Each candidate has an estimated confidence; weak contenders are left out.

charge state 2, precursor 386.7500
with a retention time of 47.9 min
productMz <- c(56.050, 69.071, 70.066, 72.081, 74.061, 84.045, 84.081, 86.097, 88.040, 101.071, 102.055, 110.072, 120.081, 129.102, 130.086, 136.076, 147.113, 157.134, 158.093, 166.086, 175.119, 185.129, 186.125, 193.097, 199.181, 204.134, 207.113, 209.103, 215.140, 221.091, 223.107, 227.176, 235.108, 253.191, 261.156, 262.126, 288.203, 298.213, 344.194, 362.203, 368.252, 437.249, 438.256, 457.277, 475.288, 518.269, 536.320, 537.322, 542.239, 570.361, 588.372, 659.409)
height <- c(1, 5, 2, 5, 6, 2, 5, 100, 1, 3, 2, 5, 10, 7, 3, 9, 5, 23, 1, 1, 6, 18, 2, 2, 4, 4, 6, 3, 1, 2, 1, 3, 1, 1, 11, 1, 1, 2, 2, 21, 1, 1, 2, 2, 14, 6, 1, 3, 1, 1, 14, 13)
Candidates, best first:
- IAILTGGK | 99%
Modified residues: none
Elemental formula: C35H65N9O10
Intensity explained: 75%
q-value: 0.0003
Peak assignments: 74.061 [Imm-T], 84.081 [Imm-K-NH3], 86.097 [Imm-L/I], 129.102 [y1-H2O], 130.086 [y1-NH3], 147.113 [y1], 157.134 [a2], 185.129 [b2], 186.125 [y2-H2O], 199.181 [int. IL-CO], 204.134 [y2], 215.140 [int. LT], 227.176 [int. IL], 261.156 [y3], 298.213 [b3], 344.194 [y4-H2O], 362.203 [y4], 457.277 [y5-H2O], 475.288 [y5], 570.361 [y6-H2O], 588.372 [y6], 659.409 [y7]

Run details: This sample is of Segatella baroniae B14 origin. Sample conditions: strain: B14; material: cells; medium: M2-B. The enzyme used for digestion was trypsin. Acquired on Q Exactive HF with HCD.